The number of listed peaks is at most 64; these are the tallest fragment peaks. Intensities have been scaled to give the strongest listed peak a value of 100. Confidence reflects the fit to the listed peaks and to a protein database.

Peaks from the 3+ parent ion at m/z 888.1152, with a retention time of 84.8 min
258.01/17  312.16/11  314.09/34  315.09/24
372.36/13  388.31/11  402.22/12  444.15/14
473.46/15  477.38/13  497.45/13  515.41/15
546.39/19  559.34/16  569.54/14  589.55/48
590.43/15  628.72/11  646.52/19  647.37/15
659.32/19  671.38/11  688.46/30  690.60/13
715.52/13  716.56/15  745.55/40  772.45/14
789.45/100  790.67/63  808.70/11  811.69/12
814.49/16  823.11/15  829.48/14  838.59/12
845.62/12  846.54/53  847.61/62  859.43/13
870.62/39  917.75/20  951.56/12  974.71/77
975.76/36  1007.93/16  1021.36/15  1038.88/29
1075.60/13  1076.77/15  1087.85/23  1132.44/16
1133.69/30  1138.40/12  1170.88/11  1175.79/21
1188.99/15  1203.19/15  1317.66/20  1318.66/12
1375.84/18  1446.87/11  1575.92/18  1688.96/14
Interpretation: AELSEGKC[Carbamidomethyl]AELEEELK[Carbamidomethyl]TVTNNLK
Estimated confidence: 30%
Close rivals: AELSEGKC[Carbamidomethyl]AELEEE[Carbamidomethyl]LKTVTNNLK - 20%; AELSEGKC[Carbamidomethyl]AELEE[Carbamidomethyl]ELKTVTNNLK - 10%
Positional isomers that this scan does not fully resolve.
Measured neutral mass: 2661.324 Da
Fragment matches, taking the likeliest candidate: [(589.55, "y5"), (688.46, "y6"), (789.45, "y7"), (1087.85, "y9"), (859.43, "y14^2+"), (1038.88, "y17^2+"), (314.09, "b3"), (715.52, "b7"), (1075.60, "b10"), (1317.66, "b12"), (1446.87, "b13"), (1575.92, "b14"), (1688.96, "b15"), (671.38, "y6-NH3"), (772.45, "y7-NH3"), (559.34, "a6"), (659.32, "b12^2+ or b17^3+"), (974.71, "y8 or y16^2+"), (590.43, "y5 M+1"), (1318.66, "b12 M+1")]

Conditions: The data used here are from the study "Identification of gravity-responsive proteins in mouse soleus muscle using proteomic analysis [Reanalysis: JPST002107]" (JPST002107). The material is from Mus musculus. Proteomic study of mouse soleus muscle under altered gravity (spaceflight, hypergravity and hindlimb unloading) to find gravity-responsive proteins linked to muscle and bone loss. Muscles from male C57BL/6J mice were analysed against matched controls, and soluble and insoluble protein fractions appear to have been measured separately. The digestion used trypsin. Which instrument and fragmentation? LTQ Orbitrap Elite and CID. The fragment scans are low resolution (about ±0.5 m/z).